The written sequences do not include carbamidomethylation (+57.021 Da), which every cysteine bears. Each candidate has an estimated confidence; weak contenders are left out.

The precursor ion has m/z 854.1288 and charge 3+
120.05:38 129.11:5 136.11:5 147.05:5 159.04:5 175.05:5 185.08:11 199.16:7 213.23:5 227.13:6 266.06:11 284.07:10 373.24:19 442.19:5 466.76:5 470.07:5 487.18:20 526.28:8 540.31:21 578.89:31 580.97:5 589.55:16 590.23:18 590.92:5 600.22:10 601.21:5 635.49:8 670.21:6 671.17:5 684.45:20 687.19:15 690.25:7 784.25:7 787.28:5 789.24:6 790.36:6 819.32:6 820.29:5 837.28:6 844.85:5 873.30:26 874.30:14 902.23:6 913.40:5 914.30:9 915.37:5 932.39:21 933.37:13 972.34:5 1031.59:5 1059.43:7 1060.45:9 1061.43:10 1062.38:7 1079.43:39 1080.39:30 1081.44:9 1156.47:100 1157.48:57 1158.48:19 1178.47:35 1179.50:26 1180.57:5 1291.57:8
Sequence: ELFKADDLFVIIPSVWSLNPEK (confidence 99%)
Modified residues: none
Calculated mass: 2559.3625 Da
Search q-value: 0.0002
Protein: Telomere-associated protein RIF1 (Rif1, Q9XZ34)
Residues: 687-708
Labelled peaks: 120.05 -> F immonium, 147.05 -> y1, 159.04 -> W immonium, 373.24 -> y3, 466.76 -> b8²⁺, 470.07 -> y4-NH3, 487.18 -> y4, 540.31 -> b9²⁺, 578.89 -> y10²⁺, 590.23 -> b10²⁺, 600.22 -> y5, 601.21 -> y5 M+1, 635.49 -> y11²⁺, 670.21 -> y6-NH3, 687.19 -> y6 or b6-NH3, 819.32 -> b7, 844.85 -> b15²⁺, 873.30 -> y7, 874.30 -> y7 M+1, 914.30 -> b8-H2O, 932.39 -> b8, 933.37 -> b8 M+1, 972.34 -> y8, 1059.43 -> y9, 1061.43 -> b9-H2O, 1079.43 -> b9, 1080.39 -> b9 M+1, 1156.47 -> y10, 1157.48 -> y10 M+1, 1178.47 -> b10, 1179.50 -> b10 M+1, 1291.57 -> b11

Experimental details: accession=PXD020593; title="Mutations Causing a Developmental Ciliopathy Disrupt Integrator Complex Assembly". Organisms in this study: Drosophila melanogaster and Homo sapiens. Proteolysis: trypsin. The instrument was Orbitrap Fusion. Low-resolution MS/MS; allow 0.5 m/z on fragment masses.